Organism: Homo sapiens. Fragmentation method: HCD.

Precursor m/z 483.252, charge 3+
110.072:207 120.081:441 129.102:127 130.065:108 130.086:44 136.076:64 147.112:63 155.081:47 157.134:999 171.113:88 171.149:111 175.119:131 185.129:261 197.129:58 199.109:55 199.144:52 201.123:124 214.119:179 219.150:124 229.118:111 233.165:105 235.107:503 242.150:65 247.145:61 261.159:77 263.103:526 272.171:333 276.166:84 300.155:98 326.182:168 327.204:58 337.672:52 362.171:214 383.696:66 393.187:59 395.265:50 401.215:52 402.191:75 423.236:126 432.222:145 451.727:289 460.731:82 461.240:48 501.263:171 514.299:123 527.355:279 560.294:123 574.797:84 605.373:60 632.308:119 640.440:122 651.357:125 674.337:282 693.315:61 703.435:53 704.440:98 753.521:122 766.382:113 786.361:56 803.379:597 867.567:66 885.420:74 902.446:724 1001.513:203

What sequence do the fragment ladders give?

The precursor ion (m/z 483.252, charge 3+) has a neutral mass of 1446.734 Da.

Series: y; read from: C-terminus; start: water plus a proton (19.018):
y1 175.119: +156.101 = R
y2 276.166: +101.047 = T
y3 423.236: +147.070 = F
y4 560.294: +137.058 = H
y5 674.337: +114.043 = N
y6 803.379: +129.042 = E
y7 902.446: +99.067 = V
y8 1001.513: +99.067 = V
How far from the last y ion to MH+? 446.23 = an unresolved gap

Series: b; read from: N-terminus; start: a proton (1.007):
b2 185.129: +184.122 = possibly A + L/I (order not shown)
b3 300.155: +115.026 = D

Given the precursor mass, the b ion at 300.155 and the y ion at 1001.513 break bonds that are 147.08 apart: F

Result: [gap 184.122]DFVVENHFTR, incomplete where a mass is shown.

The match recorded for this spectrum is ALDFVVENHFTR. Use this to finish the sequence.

184.122: AL, 184.121 by calculation
Peptide mass: 1446.726 Da (calculated).

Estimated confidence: 99%
Assignments: a2 = 157.13 | y7 = 902.45 | y6 = 803.38 | internal DF = 263.10 | internal DF-CO = 235.11 | imm(F) = 120.08 | y7++ = 451.73 | y5 = 674.34 | b2 = 185.13 | internal DFV = 362.17 | imm(H) = 110.07 | y8 = 1001.51 | y8++ = 501.26 | y1 = 175.12 | y3 = 423.24 | internal FV-CO = 219.15 | internal LD-CO = 201.12 | y4 = 560.29 | y10++ = 632.31 | internal VV-CO = 171.15 | internal LD = 229.12 | b3 = 300.16 | y2 = 276.17 | y9++ = 574.80 | y6++ = 402.19 | y7-NH3 = 885.42 | internal FV = 247.15 | y6-H2O++ = 393.19 | internal VV = 199.14 | y5++ = 337.67 | internal DFVV = 461.24